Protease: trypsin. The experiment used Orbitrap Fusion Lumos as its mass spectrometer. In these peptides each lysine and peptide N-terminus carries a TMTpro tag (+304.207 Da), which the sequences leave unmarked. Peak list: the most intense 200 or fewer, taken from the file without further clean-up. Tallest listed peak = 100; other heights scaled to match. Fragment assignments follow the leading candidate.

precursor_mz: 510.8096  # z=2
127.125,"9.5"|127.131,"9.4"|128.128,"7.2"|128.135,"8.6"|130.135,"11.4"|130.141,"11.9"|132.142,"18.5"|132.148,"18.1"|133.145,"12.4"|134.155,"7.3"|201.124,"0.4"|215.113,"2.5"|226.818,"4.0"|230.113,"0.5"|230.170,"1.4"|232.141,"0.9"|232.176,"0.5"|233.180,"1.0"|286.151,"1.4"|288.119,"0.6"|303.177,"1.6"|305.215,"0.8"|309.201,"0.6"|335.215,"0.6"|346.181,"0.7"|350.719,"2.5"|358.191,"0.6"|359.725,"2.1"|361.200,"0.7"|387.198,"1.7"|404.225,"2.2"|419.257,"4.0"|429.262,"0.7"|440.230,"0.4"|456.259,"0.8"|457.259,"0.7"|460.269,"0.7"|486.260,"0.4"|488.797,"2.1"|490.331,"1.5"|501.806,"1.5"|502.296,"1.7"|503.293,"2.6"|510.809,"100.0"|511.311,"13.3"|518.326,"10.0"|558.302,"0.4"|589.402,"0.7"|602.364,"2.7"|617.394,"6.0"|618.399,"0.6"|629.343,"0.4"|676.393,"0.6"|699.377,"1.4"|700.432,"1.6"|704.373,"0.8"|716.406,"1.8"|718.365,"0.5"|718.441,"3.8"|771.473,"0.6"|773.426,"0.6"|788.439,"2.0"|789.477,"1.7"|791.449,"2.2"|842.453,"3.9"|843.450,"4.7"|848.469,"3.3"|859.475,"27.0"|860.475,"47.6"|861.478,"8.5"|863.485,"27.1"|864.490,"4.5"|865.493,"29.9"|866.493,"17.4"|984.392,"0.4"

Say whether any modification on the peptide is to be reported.
No modifications to list.

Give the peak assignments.
232.14 y2 +GR | 303.18 y3 +A | 404.23 y4 +T | 503.29 y5 +V | 602.36 y6 +V | 419.26 b1 +N | 518.33 b2 +V | 617.39 b3 +V | 718.44 b4 +T | 789.48 b5 +A | 215.11 y2-NH3 | 286.15 y3-NH3 | 387.20 y4-NH3 | 700.43 b4-H2O | 771.47 b5-H2O | 490.33 a2 | 589.40 a3 | 501.81 parent-H2O++ | 502.30 parent-NH3++ | 510.81 parent++ | 230.11 internal TAG | 305.22 whole tag | 127.13 tag reporter | 127.13 tag reporter | 128.13 tag reporter | 128.14 tag reporter | 130.14 tag reporter | 130.14 tag reporter | 132.14 tag reporter | 132.15 tag reporter | 133.15 tag reporter | 134.16 tag reporter | 511.31 parent++ M+1 | 618.40 b3 M+1

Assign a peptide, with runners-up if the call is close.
{"NVVTAGR": "firm, 99%"}

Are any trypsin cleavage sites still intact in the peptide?
It has none.

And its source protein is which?
Outer membrane beta-barrel domain-containing protein (Bd0828, Q6MPM0), residues 53 to 59.

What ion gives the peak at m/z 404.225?
m/z 404.225 represents y4, namely the last 4 residues (TAGR), charge 1+.

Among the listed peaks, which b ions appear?
b1, b2, b3, b4 and b5.